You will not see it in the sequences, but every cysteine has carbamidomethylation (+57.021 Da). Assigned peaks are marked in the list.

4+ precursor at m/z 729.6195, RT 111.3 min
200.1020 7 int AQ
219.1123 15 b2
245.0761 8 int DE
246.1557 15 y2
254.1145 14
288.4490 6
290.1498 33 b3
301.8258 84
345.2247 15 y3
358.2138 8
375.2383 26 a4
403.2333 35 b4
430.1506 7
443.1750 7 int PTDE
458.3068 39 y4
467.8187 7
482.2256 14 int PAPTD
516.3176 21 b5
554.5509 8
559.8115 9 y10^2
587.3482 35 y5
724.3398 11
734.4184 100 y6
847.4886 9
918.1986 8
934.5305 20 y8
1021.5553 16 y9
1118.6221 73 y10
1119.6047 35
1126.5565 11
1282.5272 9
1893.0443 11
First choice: FAAILPAPTDELAQDDEPSSIFELVAR (prob. 99%)
Calculated monoisotopic mass: 2914.4600 Da; Precursor mass error: -3.8 ppm; Cleavages seen: 12 of 26; From protein: Fatty acid synthase subunit beta (SMACR_00840, A0A8S8ZKQ6); Observed mass: 2914.449 Da; Order taken from the database: F1-A2, P6-E17, S20-I21, A26-R27

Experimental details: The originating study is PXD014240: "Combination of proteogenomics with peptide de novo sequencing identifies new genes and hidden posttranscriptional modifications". Sample source (organism): Sordaria macrospora. Experimental condition: strain: R19027 (wild type); genotype: wild type; genome: PRJNA391581; material: mycelium; time: 7 days; medium: BMM liquid medium; method: trypsin digestion, pH 8. Digest: trypsin.